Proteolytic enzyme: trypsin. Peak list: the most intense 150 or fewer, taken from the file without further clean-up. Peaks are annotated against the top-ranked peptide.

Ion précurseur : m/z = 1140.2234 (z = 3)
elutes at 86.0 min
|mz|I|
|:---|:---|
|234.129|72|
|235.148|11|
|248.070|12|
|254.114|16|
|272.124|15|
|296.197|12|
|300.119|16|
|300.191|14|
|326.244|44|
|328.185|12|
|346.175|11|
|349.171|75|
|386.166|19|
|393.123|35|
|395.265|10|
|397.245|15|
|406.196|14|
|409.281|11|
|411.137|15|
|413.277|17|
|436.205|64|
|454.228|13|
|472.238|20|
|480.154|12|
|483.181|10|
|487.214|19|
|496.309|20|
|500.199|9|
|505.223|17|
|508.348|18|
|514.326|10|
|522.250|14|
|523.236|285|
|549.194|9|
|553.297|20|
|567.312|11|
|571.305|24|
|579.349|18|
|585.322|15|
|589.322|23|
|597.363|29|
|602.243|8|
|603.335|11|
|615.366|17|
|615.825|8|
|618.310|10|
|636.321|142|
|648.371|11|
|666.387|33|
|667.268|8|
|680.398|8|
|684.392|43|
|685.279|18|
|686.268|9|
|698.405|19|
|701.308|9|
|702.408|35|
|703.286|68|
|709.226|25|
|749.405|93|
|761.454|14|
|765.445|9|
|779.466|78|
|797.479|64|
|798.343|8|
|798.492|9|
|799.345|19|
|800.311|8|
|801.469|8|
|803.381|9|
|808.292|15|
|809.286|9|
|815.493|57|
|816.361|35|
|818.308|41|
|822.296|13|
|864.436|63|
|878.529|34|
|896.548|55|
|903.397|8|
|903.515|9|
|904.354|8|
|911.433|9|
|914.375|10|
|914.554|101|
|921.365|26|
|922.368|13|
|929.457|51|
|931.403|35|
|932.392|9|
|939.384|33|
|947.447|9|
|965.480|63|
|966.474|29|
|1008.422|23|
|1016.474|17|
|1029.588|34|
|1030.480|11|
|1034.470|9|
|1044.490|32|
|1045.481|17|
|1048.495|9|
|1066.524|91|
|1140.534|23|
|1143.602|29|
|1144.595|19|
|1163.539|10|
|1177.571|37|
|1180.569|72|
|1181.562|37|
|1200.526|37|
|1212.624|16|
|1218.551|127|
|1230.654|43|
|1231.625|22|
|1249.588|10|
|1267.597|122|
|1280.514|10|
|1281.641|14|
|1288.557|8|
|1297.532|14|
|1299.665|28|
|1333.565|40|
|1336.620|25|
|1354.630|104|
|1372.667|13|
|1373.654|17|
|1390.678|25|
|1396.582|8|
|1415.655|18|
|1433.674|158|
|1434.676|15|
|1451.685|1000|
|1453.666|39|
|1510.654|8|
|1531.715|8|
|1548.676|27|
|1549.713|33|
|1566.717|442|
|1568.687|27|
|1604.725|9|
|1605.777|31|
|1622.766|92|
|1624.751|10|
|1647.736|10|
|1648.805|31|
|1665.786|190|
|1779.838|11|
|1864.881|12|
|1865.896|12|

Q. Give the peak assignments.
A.
1451.69 → y14
1566.72 → y15
523.24 → y5
1665.79 → y16
1433.67 → y14-H2O
636.32 → y6
1267.60 → y12
1354.63 → y13
914.55 → b9
749.41 → y7
1622.77 → b15-H2O
1066.52 → y10
349.17 → y3
1180.57 → y11
797.48 → b8-H2O
436.21 → y4
864.44 → y8
965.48 → y9
815.49 → b8
896.55 → b9-H2O
326.24 → b3
1230.65 → b12
684.39 → b7-H2O
702.41 → b7
1029.59 → b10
597.36 → b6-H2O
1390.68 → b13
1336.62 → y13-H2O
496.31 → b5-H2O
386.17 → internal-PSSN
487.21 → internal-PSSNT
615.37 → b6
413.28 → b4
1373.65 → b13-NH3
505.22 → y5-H2O
300.12 → internal-DPS
254.11 → internal-PSS-H2O
1434.68 → y14-H2O+i
272.12 → internal-PSS
300.19 → internal-LVS
1372.67 → b13-H2O
248.07 → internal-SC[Carbamidomethyl]
328.19 → internal-LVD
395.27 → b4-H2O
618.31 → y6-H2O
514.33 → b5
1163.54 → y11-NH3
1249.59 → y12-H2O

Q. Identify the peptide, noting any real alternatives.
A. LLVSTTSLVDNSC[Carbamidomethyl]YSIVDPSSNTTDIISSN[Deamidated]SK, highly likely